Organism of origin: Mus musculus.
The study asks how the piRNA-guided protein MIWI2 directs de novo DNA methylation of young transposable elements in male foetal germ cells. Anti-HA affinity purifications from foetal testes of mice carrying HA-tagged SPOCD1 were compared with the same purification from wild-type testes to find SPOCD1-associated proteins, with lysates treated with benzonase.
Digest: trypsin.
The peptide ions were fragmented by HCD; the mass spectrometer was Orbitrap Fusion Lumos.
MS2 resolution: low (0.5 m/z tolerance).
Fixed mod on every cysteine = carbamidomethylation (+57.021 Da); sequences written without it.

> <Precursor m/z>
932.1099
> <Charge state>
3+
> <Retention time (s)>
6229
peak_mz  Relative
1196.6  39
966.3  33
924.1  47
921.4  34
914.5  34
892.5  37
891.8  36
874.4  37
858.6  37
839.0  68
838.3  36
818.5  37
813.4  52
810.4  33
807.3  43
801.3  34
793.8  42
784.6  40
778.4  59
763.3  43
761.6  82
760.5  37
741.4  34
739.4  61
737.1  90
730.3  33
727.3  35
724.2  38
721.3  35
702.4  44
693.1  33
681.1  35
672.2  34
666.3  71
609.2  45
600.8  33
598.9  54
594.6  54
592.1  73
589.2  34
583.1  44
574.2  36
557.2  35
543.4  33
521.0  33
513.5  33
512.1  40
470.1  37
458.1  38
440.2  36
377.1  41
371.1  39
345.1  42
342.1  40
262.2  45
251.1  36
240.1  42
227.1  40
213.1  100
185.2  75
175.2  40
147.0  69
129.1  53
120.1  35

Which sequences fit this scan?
{"VLEQSLAEAAEEAQEPSCWGPHLSR": "confident, 99%"}

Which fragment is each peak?
213.1  b2
185.2  a2
666.3  y6
609.2  y5
262.2  y2
763.3  y13++
175.2  y1
512.1  y4
342.1  b3
1196.6  y10
470.1  b4
891.8  y15++ or b17++
557.2  b5
727.3  y12++
741.4  b7